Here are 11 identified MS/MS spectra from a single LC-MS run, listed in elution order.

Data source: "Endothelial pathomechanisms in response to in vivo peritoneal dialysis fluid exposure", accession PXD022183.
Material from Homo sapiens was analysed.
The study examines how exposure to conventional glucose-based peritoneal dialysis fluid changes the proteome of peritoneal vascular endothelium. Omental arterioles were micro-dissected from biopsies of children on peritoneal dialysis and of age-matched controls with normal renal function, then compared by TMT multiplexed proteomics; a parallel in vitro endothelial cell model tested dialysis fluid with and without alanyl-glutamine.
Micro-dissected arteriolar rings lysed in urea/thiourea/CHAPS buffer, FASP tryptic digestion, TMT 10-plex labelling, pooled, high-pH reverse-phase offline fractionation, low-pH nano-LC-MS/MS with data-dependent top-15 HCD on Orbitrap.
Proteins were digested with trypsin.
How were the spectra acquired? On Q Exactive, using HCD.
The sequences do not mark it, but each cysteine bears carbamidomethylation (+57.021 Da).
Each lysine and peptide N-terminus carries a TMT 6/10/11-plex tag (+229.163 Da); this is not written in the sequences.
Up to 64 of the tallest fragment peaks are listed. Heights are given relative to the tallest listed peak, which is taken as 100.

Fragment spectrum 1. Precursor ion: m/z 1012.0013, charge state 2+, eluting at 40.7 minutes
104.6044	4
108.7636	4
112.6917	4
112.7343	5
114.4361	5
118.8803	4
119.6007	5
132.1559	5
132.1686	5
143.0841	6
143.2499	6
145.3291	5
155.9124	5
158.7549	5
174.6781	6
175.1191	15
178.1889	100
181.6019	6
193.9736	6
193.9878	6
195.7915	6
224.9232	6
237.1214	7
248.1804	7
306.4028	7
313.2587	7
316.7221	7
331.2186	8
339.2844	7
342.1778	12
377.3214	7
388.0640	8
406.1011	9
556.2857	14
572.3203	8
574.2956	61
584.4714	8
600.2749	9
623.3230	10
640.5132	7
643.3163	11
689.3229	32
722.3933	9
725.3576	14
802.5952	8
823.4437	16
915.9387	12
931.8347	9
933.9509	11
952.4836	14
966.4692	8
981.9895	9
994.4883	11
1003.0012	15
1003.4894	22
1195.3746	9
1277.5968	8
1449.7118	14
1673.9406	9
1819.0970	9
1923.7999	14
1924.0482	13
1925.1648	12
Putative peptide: EYTVTEPERDGASPSR (probable, 90%)
Assignments:
104.6044	4	?
108.7636	4	?
112.6917	4	?
112.7343	5	?
114.4361	5	?
118.8803	4	?
119.6007	5	?
132.1559	5	?
132.1686	5	?
143.0841	6	?
143.2499	6	?
145.3291	5	?
155.9124	5	?
158.7549	5	?
174.6781	6	?
175.1191	15	y1
178.1889	100	?
181.6019	6	?
193.9736	6	?
193.9878	6	?
195.7915	6	?
224.9232	6	?
237.1214	7	?
248.1804	7	?
306.4028	7	?
313.2587	7	?
316.7221	7	?
331.2186	8	a1
339.2844	7	?
342.1778	12	y3-NH3
377.3214	7	?
388.0640	8	?
406.1011	9	?
556.2857	14	y6-H2O
572.3203	8	?
574.2956	61	y6
584.4714	8	?
600.2749	9	?
623.3230	10	b3
640.5132	7	?
643.3163	11	?
689.3229	32	y7
722.3933	9	b4
725.3576	14	b10++
802.5952	8	?
823.4437	16	b5
915.9387	12	b15-H2O++
931.8347	9	?
933.9509	11	?
952.4836	14	b6
966.4692	8	?
981.9895	9	?
994.4883	11	?
1003.0012	15	precursor-H2O++
1003.4894	22	precursor-NH3++
1195.3746	9	?
1277.5968	8	?
1449.7118	14	b10
1673.9406	9	?
1819.0970	9	?
1923.7999	14	?
1924.0482	13	?
1925.1648	12	?

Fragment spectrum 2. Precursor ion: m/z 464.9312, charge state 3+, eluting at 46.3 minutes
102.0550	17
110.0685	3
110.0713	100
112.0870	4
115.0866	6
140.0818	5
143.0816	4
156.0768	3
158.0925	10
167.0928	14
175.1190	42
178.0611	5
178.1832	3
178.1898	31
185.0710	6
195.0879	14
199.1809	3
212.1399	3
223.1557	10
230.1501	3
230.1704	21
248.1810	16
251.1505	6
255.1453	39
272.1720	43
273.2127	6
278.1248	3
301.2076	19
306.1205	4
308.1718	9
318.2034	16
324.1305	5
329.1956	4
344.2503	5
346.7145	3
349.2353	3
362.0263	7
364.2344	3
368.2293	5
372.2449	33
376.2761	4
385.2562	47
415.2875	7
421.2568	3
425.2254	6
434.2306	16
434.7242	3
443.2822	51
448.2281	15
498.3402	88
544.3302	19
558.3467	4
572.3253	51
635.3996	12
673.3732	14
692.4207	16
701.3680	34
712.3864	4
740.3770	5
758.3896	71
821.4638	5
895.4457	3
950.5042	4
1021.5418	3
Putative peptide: AAAEEGHIIPR (confident, 99%)
Assignments:
102.0550	17	imm E
110.0685	3	?
110.0713	100	imm H
112.0870	4	imm R-NH3
115.0866	6	internal AA-CO
140.0818	5	?
143.0816	4	internal AA
156.0768	3	?
158.0925	10	y1-NH3
167.0928	14	internal GH-CO
175.1190	42	y1
178.0611	5	?
178.1832	3	?
178.1898	31	?
185.0710	6	?
195.0879	14	internal GH
199.1809	3	?
212.1399	3	?
223.1557	10	internal HI-CO
230.1501	3	?
230.1704	21	whole tag
248.1810	16	?
251.1505	6	internal HI
255.1453	39	y2-NH3
272.1720	43	y2
273.2127	6	a1
278.1248	3	?
301.2076	19	b1
306.1205	4	internal EGH-H2O
308.1718	9	internal GHI
318.2034	16	y5++
324.1305	5	internal EGH
329.1956	4	?
344.2503	5	a2
346.7145	3	y6++
349.2353	3	?
362.0263	7	?
364.2344	3	internal HII
368.2293	5	y3-NH3
372.2449	33	b2
376.2761	4	?
385.2562	47	y3
415.2875	7	a3
421.2568	3	internal GHII
425.2254	6	?
434.2306	16	?
434.7242	3	?
443.2822	51	b3
448.2281	15	b7++
498.3402	88	y4
544.3302	19	a4
558.3467	4	?
572.3253	51	b4
635.3996	12	y5
673.3732	14	a5
692.4207	16	y6
701.3680	34	b5
712.3864	4	?
740.3770	5	b6-H2O
758.3896	71	b6
821.4638	5	y7
895.4457	3	b7
950.5042	4	y8
1021.5418	3	y9

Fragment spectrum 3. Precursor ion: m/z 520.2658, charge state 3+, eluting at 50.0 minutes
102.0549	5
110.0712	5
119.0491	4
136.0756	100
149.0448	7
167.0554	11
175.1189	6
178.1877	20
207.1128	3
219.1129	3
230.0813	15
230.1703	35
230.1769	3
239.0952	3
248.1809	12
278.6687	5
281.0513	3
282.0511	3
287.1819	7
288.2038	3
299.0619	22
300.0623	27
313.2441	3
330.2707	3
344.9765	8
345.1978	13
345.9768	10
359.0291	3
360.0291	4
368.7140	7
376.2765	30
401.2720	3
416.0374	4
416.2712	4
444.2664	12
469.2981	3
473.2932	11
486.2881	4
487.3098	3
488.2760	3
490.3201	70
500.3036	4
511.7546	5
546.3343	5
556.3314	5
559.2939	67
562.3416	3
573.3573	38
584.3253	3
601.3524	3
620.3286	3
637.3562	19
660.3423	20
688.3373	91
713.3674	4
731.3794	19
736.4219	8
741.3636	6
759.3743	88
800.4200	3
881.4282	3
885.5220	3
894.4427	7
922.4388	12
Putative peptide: DVDEAYM(ox)NK (confident, 99%)
Assignments:
102.0549	5	imm E
110.0712	5	?
119.0491	4	?
136.0756	100	imm Y
149.0448	7	?
167.0554	11	?
175.1189	6	?
178.1877	20	?
207.1128	3	?
219.1129	3	?
230.0813	15	?
230.1703	35	whole tag
230.1769	3	?
239.0952	3	?
248.1809	12	?
278.6687	5	?
281.0513	3	?
282.0511	3	?
287.1819	7	?
288.2038	3	?
299.0619	22	?
300.0623	27	?
313.2441	3	?
330.2707	3	?
344.9765	8	?
345.1978	13	b1
345.9768	10	?
359.0291	3	?
360.0291	4	?
368.7140	7	?
376.2765	30	y1
401.2720	3	?
416.0374	4	?
416.2712	4	a2
444.2664	12	b2
469.2981	3	?
473.2932	11	y2-NH3
486.2881	4	?
487.3098	3	?
488.2760	3	?
490.3201	70	y2
500.3036	4	?
511.7546	5	?
546.3343	5	?
556.3314	5	?
559.2939	67	b3
562.3416	3	?
573.3573	38	y3-CH4SO
584.3253	3	?
601.3524	3	?
620.3286	3	y3-NH3
637.3562	19	y3
660.3423	20	a4
688.3373	91	b4
713.3674	4	?
731.3794	19	a5
736.4219	8	y4-CH4SO
741.3636	6	b5-H2O
759.3743	88	b5
800.4200	3	y4
881.4282	3	?
885.5220	3	?
894.4427	7	a6
922.4388	12	b6

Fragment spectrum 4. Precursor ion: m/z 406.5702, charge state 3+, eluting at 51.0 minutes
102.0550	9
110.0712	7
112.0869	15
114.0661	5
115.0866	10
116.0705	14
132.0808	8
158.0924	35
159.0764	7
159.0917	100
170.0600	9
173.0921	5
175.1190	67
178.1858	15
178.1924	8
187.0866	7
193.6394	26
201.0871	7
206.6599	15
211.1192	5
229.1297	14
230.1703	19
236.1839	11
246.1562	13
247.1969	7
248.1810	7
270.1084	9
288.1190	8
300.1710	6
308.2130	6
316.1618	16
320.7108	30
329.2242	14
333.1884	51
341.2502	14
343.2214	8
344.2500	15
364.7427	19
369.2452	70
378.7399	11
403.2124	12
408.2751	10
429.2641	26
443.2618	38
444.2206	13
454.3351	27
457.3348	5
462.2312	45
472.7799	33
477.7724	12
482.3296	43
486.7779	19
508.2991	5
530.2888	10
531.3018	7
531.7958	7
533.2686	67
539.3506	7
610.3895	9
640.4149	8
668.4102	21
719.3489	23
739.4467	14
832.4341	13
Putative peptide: RLWAESAR (confident, 99%)
Assignments:
102.0550	9	imm E
110.0712	7	?
112.0869	15	imm R-NH3
114.0661	5	?
115.0866	10	?
116.0705	14	?
132.0808	8	?
158.0924	35	y1-NH3
159.0764	7	internal SA
159.0917	100	imm W
170.0600	9	?
173.0921	5	internal AE-CO
175.1190	67	y1
178.1858	15	?
178.1924	8	?
187.0866	7	?
193.6394	26	b1++
201.0871	7	internal AE
206.6599	15	?
211.1192	5	?
229.1297	14	y2-NH3
230.1703	19	whole tag
236.1839	11	?
246.1562	13	y2
247.1969	7	?
248.1810	7	?
270.1084	9	internal AES-H2O
288.1190	8	internal AES
300.1710	6	internal LW
308.2130	6	?
316.1618	16	y3-NH3
320.7108	30	?
329.2242	14	?
333.1884	51	y3
341.2502	14	?
343.2214	8	b3++
344.2500	15	?
364.7427	19	?
369.2452	70	?
378.7399	11	b4++
403.2124	12	?
408.2751	10	?
429.2641	26	?
443.2618	38	b5++
444.2206	13	y4-H2O
454.3351	27	?
457.3348	5	?
462.2312	45	y4
472.7799	33	?
477.7724	12	b6-H2O++
482.3296	43	b2-NH3
486.7779	19	b6++
508.2991	5	?
530.2888	10	?
531.3018	7	?
531.7958	7	?
533.2686	67	y5
539.3506	7	?
610.3895	9	?
640.4149	8	?
668.4102	21	b3-NH3
719.3489	23	y6
739.4467	14	b4-NH3
832.4341	13	y7

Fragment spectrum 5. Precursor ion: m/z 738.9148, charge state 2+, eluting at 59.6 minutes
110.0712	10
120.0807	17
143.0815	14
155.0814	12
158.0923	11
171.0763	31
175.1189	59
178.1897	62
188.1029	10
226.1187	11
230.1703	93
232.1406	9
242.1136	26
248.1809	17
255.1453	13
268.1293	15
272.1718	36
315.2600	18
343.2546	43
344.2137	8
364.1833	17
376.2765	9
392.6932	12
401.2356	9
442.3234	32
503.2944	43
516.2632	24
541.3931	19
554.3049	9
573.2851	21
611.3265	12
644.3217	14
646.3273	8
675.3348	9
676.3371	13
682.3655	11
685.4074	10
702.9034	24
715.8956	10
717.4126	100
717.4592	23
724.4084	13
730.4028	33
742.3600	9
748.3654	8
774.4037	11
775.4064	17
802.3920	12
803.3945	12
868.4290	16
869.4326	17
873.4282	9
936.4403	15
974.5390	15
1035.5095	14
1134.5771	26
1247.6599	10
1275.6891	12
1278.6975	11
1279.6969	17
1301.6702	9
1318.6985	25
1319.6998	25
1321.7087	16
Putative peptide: LVVSGSSDNTIR (probable, 90%)
Assignments:
110.0712	10	?
120.0807	17	?
143.0815	14	?
155.0814	12	?
158.0923	11	y1-NH3
171.0763	31	?
175.1189	59	y1
178.1897	62	?
188.1029	10	?
226.1187	11	?
230.1703	93	whole tag
232.1406	9	?
242.1136	26	?
248.1809	17	?
255.1453	13	?
268.1293	15	?
272.1718	36	?
315.2600	18	a1
343.2546	43	b1
344.2137	8	?
364.1833	17	?
376.2765	9	?
392.6932	12	?
401.2356	9	?
442.3234	32	b2
503.2944	43	y4
516.2632	24	?
541.3931	19	b3
554.3049	9	?
573.2851	21	?
611.3265	12	?
644.3217	14	?
646.3273	8	?
675.3348	9	?
676.3371	13	?
682.3655	11	?
685.4074	10	?
702.9034	24	?
715.8956	10	?
717.4126	100	?
717.4592	23	?
724.4084	13	?
730.4028	33	precursor-NH3++
742.3600	9	?
748.3654	8	?
774.4037	11	?
775.4064	17	?
802.3920	12	?
803.3945	12	?
868.4290	16	?
869.4326	17	?
873.4282	9	?
936.4403	15	y9
974.5390	15	b8
1035.5095	14	y10
1134.5771	26	y11
1247.6599	10	?
1275.6891	12	?
1278.6975	11	?
1279.6969	17	?
1301.6702	9	?
1318.6985	25	?
1319.6998	25	?
1321.7087	16	?

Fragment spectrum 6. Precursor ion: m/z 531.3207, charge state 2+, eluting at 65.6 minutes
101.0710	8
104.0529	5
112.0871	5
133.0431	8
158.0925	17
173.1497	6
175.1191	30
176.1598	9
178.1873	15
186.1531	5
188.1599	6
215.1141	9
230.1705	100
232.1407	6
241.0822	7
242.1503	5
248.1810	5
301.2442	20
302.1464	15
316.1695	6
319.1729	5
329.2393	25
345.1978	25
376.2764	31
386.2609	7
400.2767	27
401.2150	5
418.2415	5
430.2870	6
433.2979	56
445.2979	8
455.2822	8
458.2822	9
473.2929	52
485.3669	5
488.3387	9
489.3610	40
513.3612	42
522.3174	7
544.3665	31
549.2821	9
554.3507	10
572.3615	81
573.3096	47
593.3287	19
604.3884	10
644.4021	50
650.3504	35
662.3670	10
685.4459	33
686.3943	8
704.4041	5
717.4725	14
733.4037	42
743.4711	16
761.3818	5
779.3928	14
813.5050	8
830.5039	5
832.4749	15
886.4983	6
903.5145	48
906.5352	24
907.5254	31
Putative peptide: VAIMVSGR (confident, 99%)
Assignments:
101.0710	8	?
104.0529	5	imm M
112.0871	5	imm R-NH3
133.0431	8	?
158.0925	17	y1-NH3
173.1497	6	?
175.1191	30	y1
176.1598	9	?
178.1873	15	?
186.1531	5	?
188.1599	6	?
215.1141	9	y2-NH3
230.1705	100	whole tag
232.1407	6	y2
241.0822	7	?
242.1503	5	?
248.1810	5	?
301.2442	20	a1
302.1464	15	y3-NH3
316.1695	6	internal AIM
319.1729	5	y3
329.2393	25	b1
345.1978	25	?
376.2764	31	?
386.2609	7	?
400.2767	27	b2
401.2150	5	y4-NH3
418.2415	5	y4
430.2870	6	?
433.2979	56	?
445.2979	8	?
455.2822	8	?
458.2822	9	?
473.2929	52	?
485.3669	5	a3
488.3387	9	?
489.3610	40	?
513.3612	42	b3
522.3174	7	precursor-H2O++
544.3665	31	?
549.2821	9	y5
554.3507	10	?
572.3615	81	?
573.3096	47	?
593.3287	19	?
604.3884	10	?
644.4021	50	b4
650.3504	35	?
662.3670	10	y6
685.4459	33	?
686.3943	8	?
704.4041	5	?
717.4725	14	?
733.4037	42	y7
743.4711	16	b5
761.3818	5	?
779.3928	14	?
813.5050	8	?
830.5039	5	b6
832.4749	15	?
886.4983	6	?
903.5145	48	?
906.5352	24	?
907.5254	31	?
Looks chimeric with: VGSVLQEGCGK/3 at m/z 531.30, with y1 376.2764, b2 386.2609, y2 433.2979, b3 473.2929, b4 572.3615, y3 593.3287, y4 650.3504, b5 685.4459, y5 779.3928, b6 813.5050

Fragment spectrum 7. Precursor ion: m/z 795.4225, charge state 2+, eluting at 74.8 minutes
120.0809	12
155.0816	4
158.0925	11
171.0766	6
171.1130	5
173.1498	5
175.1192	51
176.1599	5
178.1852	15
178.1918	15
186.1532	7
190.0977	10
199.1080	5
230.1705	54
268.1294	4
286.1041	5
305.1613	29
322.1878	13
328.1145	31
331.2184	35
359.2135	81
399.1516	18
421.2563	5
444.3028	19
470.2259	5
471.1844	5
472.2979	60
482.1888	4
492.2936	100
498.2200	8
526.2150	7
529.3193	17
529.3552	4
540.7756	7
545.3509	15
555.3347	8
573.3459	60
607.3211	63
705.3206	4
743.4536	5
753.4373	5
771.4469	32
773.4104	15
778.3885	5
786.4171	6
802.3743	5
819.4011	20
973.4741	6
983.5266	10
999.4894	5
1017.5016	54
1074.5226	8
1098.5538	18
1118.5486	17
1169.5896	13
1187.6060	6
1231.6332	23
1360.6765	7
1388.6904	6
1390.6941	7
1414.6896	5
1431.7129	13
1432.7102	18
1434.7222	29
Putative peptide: ELTPTPDDAVFR (confident, 99%)
Assignments:
120.0809	12	imm F
155.0816	4	?
158.0925	11	y1-NH3
171.0766	6	?
171.1130	5	internal AV
173.1498	5	?
175.1192	51	y1
176.1599	5	?
178.1852	15	?
178.1918	15	?
186.1532	7	?
190.0977	10	?
199.1080	5	internal TP
230.1705	54	whole tag
268.1294	4	?
286.1041	5	?
305.1613	29	y2-NH3
322.1878	13	y2
328.1145	31	internal PDD
331.2184	35	a1
359.2135	81	b1
399.1516	18	internal PDDA
421.2563	5	y3
444.3028	19	a2
470.2259	5	?
471.1844	5	?
472.2979	60	b2
482.1888	4	?
492.2936	100	y4
498.2200	8	internal PDDAV
526.2150	7	internal PTPDD
529.3193	17	?
529.3552	4	?
540.7756	7	?
545.3509	15	a3
555.3347	8	b3-H2O
573.3459	60	b3
607.3211	63	y5
705.3206	4	y6-NH3
743.4536	5	a5
753.4373	5	b5-H2O
771.4469	32	b5
773.4104	15	?
778.3885	5	?
786.4171	6	precursor-H2O++
802.3743	5	y7-NH3
819.4011	20	y7
973.4741	6	?
983.5266	10	b7
999.4894	5	y9-H2O
1017.5016	54	y9
1074.5226	8	?
1098.5538	18	b8
1118.5486	17	y10
1169.5896	13	b9
1187.6060	6	?
1231.6332	23	y11
1360.6765	7	?
1388.6904	6	?
1390.6941	7	?
1414.6896	5	?
1431.7129	13	?
1432.7102	18	?
1434.7222	29	?

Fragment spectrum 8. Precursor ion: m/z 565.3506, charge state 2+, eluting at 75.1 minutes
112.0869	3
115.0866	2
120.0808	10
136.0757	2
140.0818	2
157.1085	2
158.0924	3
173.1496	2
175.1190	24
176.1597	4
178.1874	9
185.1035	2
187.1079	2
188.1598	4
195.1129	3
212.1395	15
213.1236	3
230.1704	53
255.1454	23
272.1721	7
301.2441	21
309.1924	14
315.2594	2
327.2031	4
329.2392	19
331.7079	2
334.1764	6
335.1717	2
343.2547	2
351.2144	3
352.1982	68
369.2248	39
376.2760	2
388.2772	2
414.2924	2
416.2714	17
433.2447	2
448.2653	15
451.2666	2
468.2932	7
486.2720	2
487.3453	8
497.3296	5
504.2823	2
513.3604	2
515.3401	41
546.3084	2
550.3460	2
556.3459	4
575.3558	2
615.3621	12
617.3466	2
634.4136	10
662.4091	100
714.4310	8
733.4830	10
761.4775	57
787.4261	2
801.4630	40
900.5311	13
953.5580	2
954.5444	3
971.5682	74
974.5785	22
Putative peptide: VSVFVPPR (confident, 99%)
Assignments:
112.0869	3	imm R-NH3
115.0866	2	?
120.0808	10	imm F
136.0757	2	?
140.0818	2	?
157.1085	2	y1-H2O
158.0924	3	y1-NH3
173.1496	2	?
175.1190	24	y1
176.1597	4	?
178.1874	9	?
185.1035	2	?
187.1079	2	internal SV
188.1598	4	?
195.1129	3	internal PP
212.1395	15	?
213.1236	3	?
230.1704	53	whole tag
255.1454	23	y2-NH3
272.1721	7	y2
301.2441	21	a1
309.1924	14	?
315.2594	2	?
327.2031	4	?
329.2392	19	b1
331.7079	2	?
334.1764	6	internal SVF
335.1717	2	?
343.2547	2	?
351.2144	3	y3-H2O
352.1982	68	y3-NH3
369.2248	39	y3
376.2760	2	?
388.2772	2	a2
414.2924	2	?
416.2714	17	b2
433.2447	2	internal SVFV
448.2653	15	?
451.2666	2	y4-NH3
468.2932	7	y4
486.2720	2	?
487.3453	8	a3
497.3296	5	b3-H2O
504.2823	2	?
513.3604	2	?
515.3401	41	b3
546.3084	2	?
550.3460	2	?
556.3459	4	precursor-H2O++
575.3558	2	?
615.3621	12	y5
617.3466	2	?
634.4136	10	a4
662.4091	100	b4
714.4310	8	y6
733.4830	10	a5
761.4775	57	b5
787.4261	2	?
801.4630	40	y7
900.5311	13	?
953.5580	2	?
954.5444	3	?
971.5682	74	?
974.5785	22	?

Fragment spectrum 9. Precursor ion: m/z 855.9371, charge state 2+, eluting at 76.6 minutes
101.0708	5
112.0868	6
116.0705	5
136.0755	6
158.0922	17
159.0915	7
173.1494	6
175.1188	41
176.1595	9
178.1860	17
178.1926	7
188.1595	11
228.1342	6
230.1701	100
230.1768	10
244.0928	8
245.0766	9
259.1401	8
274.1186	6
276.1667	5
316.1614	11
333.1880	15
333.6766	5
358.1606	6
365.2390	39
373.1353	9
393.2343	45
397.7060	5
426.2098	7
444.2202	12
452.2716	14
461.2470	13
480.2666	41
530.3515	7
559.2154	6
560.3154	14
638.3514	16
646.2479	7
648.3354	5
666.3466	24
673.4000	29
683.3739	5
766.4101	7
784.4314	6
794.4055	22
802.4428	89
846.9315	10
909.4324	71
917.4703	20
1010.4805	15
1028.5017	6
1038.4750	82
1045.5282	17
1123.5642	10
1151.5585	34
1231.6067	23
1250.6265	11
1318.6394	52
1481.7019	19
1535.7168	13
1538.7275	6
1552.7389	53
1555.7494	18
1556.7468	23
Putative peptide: YSWQDEIVQGTR (confident, 99%)
Assignments:
101.0708	5	imm Q
112.0868	6	imm R-NH3
116.0705	5	?
136.0755	6	imm Y
158.0922	17	y1-NH3
159.0915	7	imm W
173.1494	6	?
175.1188	41	y1
176.1595	9	?
178.1860	17	?
178.1926	7	?
188.1595	11	?
228.1342	6	internal VQ
230.1701	100	whole tag
230.1768	10	?
244.0928	8	internal QD
245.0766	9	internal DE
259.1401	8	y2-NH3
274.1186	6	internal SW
276.1667	5	y2
316.1614	11	y3-NH3
333.1880	15	y3
333.6766	5	?
358.1606	6	internal DEI
365.2390	39	a1
373.1353	9	internal QDE
393.2343	45	b1
397.7060	5	?
426.2098	7	?
444.2202	12	y4-NH3
452.2716	14	a2
461.2470	13	y4
480.2666	41	b2
530.3515	7	?
559.2154	6	internal WQDE
560.3154	14	y5
638.3514	16	a3
646.2479	7	?
648.3354	5	b3-H2O
666.3466	24	b3
673.4000	29	y6
683.3739	5	?
766.4101	7	a4
784.4314	6	y7-H2O
794.4055	22	b4
802.4428	89	y7
846.9315	10	precursor-H2O++
909.4324	71	b5
917.4703	20	y8
1010.4805	15	a6
1028.5017	6	y9-NH3
1038.4750	82	b6
1045.5282	17	y9
1123.5642	10	a7
1151.5585	34	b7
1231.6067	23	y10
1250.6265	11	b8
1318.6394	52	y11
1481.7019	19	?
1535.7168	13	?
1538.7275	6	?
1552.7389	53	?
1555.7494	18	?
1556.7468	23	?

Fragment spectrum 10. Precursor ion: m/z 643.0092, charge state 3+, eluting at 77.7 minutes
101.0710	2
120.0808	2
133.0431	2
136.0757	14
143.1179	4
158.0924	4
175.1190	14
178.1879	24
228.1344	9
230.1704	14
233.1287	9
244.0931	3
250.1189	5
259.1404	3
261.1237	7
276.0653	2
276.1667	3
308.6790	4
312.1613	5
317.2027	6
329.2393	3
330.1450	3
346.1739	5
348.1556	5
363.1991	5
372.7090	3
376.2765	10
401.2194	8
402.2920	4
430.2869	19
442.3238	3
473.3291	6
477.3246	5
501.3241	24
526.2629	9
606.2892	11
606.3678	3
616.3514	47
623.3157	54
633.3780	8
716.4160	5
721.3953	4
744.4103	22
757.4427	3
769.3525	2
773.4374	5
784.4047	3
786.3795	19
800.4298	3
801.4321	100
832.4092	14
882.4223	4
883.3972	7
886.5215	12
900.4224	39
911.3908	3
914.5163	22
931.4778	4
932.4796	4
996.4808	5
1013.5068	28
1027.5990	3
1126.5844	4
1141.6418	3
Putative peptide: SLADQGIINYPYSTR (confident, 99%)
Assignments:
101.0710	2	imm Q
120.0808	2	?
133.0431	2	?
136.0757	14	imm Y
143.1179	4	?
158.0924	4	y1-NH3
175.1190	14	y1
178.1879	24	?
228.1344	9	internal IN
230.1704	14	whole tag
233.1287	9	internal YP-CO
244.0931	3	internal DQ
250.1189	5	?
259.1404	3	y2-NH3
261.1237	7	internal YP
276.0653	2	?
276.1667	3	y2
308.6790	4	?
312.1613	5	y5++
317.2027	6	b1
329.2393	3	?
330.1450	3	internal PYS-H2O
346.1739	5	y3-NH3
348.1556	5	internal PYS
363.1991	5	y3
372.7090	3	?
376.2765	10	?
401.2194	8	?
402.2920	4	a2
430.2869	19	b2
442.3238	3	?
473.3291	6	a3
477.3246	5	?
501.3241	24	b3
526.2629	9	y4
606.2892	11	y5-NH3
606.3678	3	?
616.3514	47	b4
623.3157	54	y5
633.3780	8	?
716.4160	5	a5
721.3953	4	?
744.4103	22	b5
757.4427	3	?
769.3525	2	y6-NH3
773.4374	5	a6
784.4047	3	b6-NH3
786.3795	19	y6
800.4298	3	?
801.4321	100	b6
832.4092	14	?
882.4223	4	?
883.3972	7	y7-NH3
886.5215	12	a7
900.4224	39	y7
911.3908	3	?
914.5163	22	b7
931.4778	4	?
932.4796	4	?
996.4808	5	y8-NH3
1013.5068	28	y8
1027.5990	3	b8
1126.5844	4	y9
1141.6418	3	b9

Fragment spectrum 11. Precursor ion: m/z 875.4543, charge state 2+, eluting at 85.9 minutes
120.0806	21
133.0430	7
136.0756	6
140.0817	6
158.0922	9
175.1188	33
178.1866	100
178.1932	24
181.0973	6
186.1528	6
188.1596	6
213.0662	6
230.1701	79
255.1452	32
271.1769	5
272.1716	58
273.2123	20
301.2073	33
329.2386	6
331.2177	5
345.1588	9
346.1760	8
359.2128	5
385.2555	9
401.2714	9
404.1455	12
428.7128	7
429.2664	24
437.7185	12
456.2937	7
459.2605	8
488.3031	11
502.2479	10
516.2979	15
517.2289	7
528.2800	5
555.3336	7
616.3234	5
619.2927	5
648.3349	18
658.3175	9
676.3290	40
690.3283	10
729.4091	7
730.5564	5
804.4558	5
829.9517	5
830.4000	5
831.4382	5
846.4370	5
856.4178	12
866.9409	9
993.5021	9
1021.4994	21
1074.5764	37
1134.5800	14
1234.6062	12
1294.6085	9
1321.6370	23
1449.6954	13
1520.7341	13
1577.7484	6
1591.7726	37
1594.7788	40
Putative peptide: AQSCPTFLCALPR (confident, 99%)
Assignments:
120.0806	21	imm F
133.0430	7	imm C(cam)
136.0756	6	?
140.0817	6	?
158.0922	9	y1-NH3
175.1188	33	y1
178.1866	100	?
178.1932	24	?
181.0973	6	?
186.1528	6	?
188.1596	6	?
213.0662	6	?
230.1701	79	whole tag
255.1452	32	y2-NH3
271.1769	5	?
272.1716	58	y2
273.2123	20	a1
301.2073	33	b1
329.2386	6	?
331.2177	5	?
345.1588	9	internal LCA
346.1760	8	internal PTF
359.2128	5	?
385.2555	9	y3
401.2714	9	a2
404.1455	12	?
428.7128	7	?
429.2664	24	b2
437.7185	12	?
456.2937	7	y4
459.2605	8	internal PTFL
488.3031	11	a3
502.2479	10	?
516.2979	15	b3
517.2289	7	?
528.2800	5	?
555.3336	7	?
616.3234	5	y5
619.2927	5	internal PTFLC
648.3349	18	a4
658.3175	9	b4-H2O
676.3290	40	b4
690.3283	10	internal PTFLCA
729.4091	7	y6
730.5564	5	?
804.4558	5	?
829.9517	5	?
830.4000	5	?
831.4382	5	?
846.4370	5	?
856.4178	12	b6-H2O
866.9409	9	precursor-NH3++
993.5021	9	a7
1021.4994	21	b7
1074.5764	37	y9
1134.5800	14	b8
1234.6062	12	y10
1294.6085	9	b9
1321.6370	23	y11
1449.6954	13	y12
1520.7341	13	?
1577.7484	6	?
1591.7726	37	?
1594.7788	40	?